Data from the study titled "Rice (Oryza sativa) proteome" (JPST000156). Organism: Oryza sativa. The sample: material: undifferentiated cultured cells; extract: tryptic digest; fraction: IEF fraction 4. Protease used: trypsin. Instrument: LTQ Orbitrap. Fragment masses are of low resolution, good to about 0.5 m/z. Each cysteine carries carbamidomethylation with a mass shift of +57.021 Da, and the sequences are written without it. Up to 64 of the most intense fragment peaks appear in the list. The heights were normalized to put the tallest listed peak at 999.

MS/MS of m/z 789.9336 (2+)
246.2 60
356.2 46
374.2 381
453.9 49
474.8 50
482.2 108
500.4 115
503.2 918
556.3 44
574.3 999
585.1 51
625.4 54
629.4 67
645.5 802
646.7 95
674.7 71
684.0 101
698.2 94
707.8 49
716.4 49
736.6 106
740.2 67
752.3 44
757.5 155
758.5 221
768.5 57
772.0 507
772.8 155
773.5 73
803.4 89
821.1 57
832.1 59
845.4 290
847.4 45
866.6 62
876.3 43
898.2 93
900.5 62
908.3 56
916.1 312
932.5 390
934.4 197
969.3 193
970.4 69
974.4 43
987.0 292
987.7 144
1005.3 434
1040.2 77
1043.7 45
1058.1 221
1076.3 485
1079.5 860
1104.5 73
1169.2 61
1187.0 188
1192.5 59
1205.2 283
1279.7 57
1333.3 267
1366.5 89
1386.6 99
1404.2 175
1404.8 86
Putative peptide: VLSSIFSSLAAEQAR [0.99]
Elemental formula: C69H115N19O23
Share of listed intensity explained: 58%
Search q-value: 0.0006
Peaks accounted for:
574.3	y(5)
503.2	y(4)
1079.5	y(10)
645.5	y(6)
1005.3	b(10)
932.5	y(9)
374.2	y(3)
845.4	y(8)
758.5	y(7)
934.4	b(9)
987.7	b(10)-H2O
500.4	b(5)
482.2	b(5)-H2O
684.0	y(13)(2+)
1386.6	b(14)-H2O
803.4	b(8)-H2O
1366.5	y(13)
1404.8	b(14)
629.4	b(6)-H2O
246.2	y(2)
1192.5	y(11)
1279.7	y(12)
716.4	b(7)-H2O
356.2	y(3)-H2O
556.3	y(5)-H2O